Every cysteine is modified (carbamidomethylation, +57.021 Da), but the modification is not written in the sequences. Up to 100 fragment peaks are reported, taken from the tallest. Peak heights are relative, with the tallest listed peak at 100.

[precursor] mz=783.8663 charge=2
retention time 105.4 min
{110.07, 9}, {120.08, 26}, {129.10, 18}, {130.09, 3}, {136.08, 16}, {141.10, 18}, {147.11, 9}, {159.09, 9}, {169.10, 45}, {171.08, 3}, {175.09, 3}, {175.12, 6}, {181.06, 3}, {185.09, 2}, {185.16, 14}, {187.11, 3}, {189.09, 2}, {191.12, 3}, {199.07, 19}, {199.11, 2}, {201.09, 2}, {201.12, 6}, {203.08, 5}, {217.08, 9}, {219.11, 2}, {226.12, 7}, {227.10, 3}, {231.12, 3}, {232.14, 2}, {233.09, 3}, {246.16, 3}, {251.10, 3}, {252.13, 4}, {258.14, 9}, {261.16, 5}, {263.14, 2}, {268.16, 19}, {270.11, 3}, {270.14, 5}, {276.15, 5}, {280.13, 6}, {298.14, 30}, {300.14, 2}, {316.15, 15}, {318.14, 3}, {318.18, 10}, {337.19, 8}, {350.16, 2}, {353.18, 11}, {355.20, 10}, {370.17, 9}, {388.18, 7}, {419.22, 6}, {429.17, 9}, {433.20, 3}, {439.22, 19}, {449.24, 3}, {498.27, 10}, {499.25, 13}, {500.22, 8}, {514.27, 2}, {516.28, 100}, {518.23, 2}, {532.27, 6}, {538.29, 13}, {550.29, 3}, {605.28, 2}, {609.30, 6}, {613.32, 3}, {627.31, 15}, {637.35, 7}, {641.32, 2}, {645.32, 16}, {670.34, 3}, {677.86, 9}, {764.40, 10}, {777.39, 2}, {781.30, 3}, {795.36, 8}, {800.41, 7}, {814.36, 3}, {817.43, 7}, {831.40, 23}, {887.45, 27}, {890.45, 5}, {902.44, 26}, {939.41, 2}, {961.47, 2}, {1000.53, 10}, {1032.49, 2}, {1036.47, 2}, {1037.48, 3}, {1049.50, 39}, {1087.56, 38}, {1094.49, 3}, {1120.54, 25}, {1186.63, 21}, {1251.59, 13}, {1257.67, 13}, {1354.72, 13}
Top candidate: ESVMAFAWEPTGNK
Probability correct: 99%
Modified residues: none | Precursor mass error: -0.2 ppm | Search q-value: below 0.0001
Peak identities: y1 (147.11), y2 (261.16), y3 (318.18), y4 (419.22), y5 (516.28), y6 (645.32), y7 (831.40), y8 (902.44), y9 (1049.50), y10 (1120.54), y11 (1251.59), b2 (217.08), b3 (316.15), b5 (518.23), y1-18 (129.10), y1-17 (130.09), y5-18 (498.27), y5-17 (499.25), y6-18 (627.31), y7-17 (814.36), b2-18 (199.07), b3-18 (298.14), b5-18 (500.22), a2 (189.09), internal SV-18 (169.10), internal MA-28 (175.09), internal SV (187.11), internal AF-28 (191.12), internal PT (199.11), internal MA (203.08), internal AF (219.11), internal EP (227.10), internal VM (231.12), internal MAF (350.16), internal PTGN (370.17), immonium F (120.08), immonium W (159.09)
Probable second peptide in the scan: VLPAVSISYVVYEK (2+, m/z 783.94): y2 (276.15), y3 (439.22), y4 (538.29), y5 (637.35), y6 (800.41), y7 (887.45), y8 (1000.53), y9 (1087.56), y10 (1186.63), y11 (1257.67), y12 (1354.72)

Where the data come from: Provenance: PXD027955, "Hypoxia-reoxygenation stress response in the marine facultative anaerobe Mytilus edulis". Sample from Mytilus edulis. The sample: material: digestive gland mitochondria; extract: phosphoprotein enrichment; treatment: hypoxia-reoxygenation (10 min anoxia, 15 min reoxygenation). The proteins had been digested by trypsin. Recorded on Q Exactive.